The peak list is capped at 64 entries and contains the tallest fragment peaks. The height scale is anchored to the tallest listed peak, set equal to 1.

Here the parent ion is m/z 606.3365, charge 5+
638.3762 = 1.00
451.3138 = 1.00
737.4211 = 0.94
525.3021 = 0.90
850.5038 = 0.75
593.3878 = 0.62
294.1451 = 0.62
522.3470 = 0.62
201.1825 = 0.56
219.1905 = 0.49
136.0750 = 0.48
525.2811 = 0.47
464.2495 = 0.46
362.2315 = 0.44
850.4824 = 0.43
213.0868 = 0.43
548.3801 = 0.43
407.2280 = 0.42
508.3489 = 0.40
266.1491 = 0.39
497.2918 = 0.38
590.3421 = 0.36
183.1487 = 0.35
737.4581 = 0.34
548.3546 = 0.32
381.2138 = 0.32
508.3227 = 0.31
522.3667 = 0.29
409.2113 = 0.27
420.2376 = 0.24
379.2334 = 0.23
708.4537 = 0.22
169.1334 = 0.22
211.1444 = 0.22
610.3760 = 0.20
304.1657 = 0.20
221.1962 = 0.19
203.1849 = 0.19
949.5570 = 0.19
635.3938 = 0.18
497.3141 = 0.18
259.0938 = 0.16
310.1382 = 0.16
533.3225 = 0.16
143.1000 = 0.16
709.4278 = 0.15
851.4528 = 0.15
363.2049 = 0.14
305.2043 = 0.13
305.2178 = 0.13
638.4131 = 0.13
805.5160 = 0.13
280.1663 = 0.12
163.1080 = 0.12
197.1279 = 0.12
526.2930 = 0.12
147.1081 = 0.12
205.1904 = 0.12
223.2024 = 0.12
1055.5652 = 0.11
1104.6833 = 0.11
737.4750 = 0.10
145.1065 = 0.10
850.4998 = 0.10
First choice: (+304.21)-GYLVNFGQSSGTPDPVPLSTLAAK(+304.21) [90%]
Mods: an iTRAQ 8-plex tag on the N-terminus and an iTRAQ 8-plex tag on K24
Mass error: -2.5 ppm
Intensity explained: 24%
Order not fixed by the main ion series: Y2-L3, V4-G7, Q8-V16, P17-L21
Assignments:
| m/z | ion |
|---|---|
| 136.0750 | Imm-Y |
| 310.1382 | int PDP |
| 362.2315 | b1 |
| 451.3138 | y1 |
| 522.3470 | y2 |
| 593.3878 | y3 |
| 610.3760 | a3 |
| 638.3762 | b3 |
| 1055.5652 | b7 |
| 1104.6833 | y8 |

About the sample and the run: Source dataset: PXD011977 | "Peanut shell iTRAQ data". Sample origin: Arachis hypogaea. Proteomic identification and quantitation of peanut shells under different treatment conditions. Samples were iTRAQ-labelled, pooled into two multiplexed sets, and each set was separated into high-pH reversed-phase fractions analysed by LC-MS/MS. Peptides were produced with trypsin as the protease. The data come from TripleTOF 5600.